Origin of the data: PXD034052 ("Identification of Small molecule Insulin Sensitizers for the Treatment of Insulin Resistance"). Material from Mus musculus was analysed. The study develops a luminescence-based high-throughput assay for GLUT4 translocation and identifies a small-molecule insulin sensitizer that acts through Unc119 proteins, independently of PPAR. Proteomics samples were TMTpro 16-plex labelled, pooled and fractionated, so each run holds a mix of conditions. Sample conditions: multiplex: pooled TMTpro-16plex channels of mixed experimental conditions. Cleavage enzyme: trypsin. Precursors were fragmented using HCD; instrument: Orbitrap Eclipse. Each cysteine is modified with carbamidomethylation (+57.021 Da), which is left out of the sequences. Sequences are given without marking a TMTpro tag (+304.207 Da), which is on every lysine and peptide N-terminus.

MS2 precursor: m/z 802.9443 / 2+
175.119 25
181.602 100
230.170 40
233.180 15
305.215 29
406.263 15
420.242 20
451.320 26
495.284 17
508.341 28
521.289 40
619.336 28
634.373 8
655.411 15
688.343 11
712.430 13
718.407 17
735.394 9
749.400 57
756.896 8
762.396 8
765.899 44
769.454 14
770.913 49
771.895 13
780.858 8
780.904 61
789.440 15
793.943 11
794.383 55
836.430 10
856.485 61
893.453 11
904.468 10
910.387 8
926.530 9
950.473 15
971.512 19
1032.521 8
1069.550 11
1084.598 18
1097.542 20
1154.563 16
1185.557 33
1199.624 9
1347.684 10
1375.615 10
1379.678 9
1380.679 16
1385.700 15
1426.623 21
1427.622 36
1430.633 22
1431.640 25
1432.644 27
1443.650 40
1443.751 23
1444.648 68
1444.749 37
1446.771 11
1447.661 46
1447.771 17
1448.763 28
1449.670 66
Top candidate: TDLDSGGFGK
Conf.: near certain
Mods: only the fixed ones | Intensity explained: 28% | Bond coverage: 9 of 9 | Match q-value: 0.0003 | Precursor neutral mass: 1603.874 Da | Stretches of unproven order: none
Annotation: 451.320 -> y1, 508.341 -> y2, 655.411 -> y3, 712.430 -> y4, 769.454 -> y5, 856.485 -> y6, 971.512 -> y7, 1084.598 -> y8, 1199.624 -> y9, 406.263 -> b1, 521.289 -> b2, 634.373 -> b3, 749.400 -> b4, 836.430 -> b5, 893.453 -> b6, 950.473 -> b7, 1097.542 -> b8, 1154.563 -> b9, 1069.550 -> a8, 793.943 -> p-H2O++, 305.215 -> whole tag